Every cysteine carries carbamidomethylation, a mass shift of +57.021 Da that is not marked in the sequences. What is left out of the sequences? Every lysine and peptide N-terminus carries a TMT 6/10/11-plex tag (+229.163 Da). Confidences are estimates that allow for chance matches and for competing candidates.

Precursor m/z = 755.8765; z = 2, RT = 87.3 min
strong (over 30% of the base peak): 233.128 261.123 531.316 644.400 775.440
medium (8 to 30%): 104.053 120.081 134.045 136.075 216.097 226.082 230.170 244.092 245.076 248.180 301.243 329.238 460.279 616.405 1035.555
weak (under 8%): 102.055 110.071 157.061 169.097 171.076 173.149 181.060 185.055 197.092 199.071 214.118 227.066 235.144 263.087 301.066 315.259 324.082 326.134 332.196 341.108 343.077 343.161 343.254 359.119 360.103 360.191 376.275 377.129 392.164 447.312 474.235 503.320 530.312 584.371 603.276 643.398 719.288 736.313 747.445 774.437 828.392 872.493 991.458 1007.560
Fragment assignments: y1 = 134.045, y2 = 263.087, y3 = 377.129, y6 = 736.313, b1 = 329.238, b2 = 460.279, b3 = 531.316, b4 = 644.400, b5 = 775.440, b6 = 872.493, b7 = 1035.555, y2-H2O = 245.076, y3-H2O = 359.119, y3-NH3 = 360.103, y6-NH3 = 719.288, a1 = 301.243, a3 = 503.320, a4 = 616.405, a5 = 747.445, a7 = 1007.560, VN internal = 214.118, NE-CO internal = 216.097, NE-H2O internal = 226.082, PY-CO internal = 233.128, NE internal = 244.092, PY internal = 261.123, VNE internal = 343.161, PYV internal = 360.191, MPY internal = 392.164, PYVN internal = 474.235, PYVNE internal = 603.276, Imm-E = 102.055, Imm-M = 104.053, Imm-Y = 136.075, intact tag = 230.170
Possible sequences:
  VMALMPYVNED: very strong
Mods: only the fixed ones
Molecular formula: C64[13C]4H108N13[15N]O20S2
Cleavages seen: 10 of 10

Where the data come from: Proteins were subjected to digestion with trypsin. The mass spectrometer used was Q Exactive, with HCD as the fragmentation method.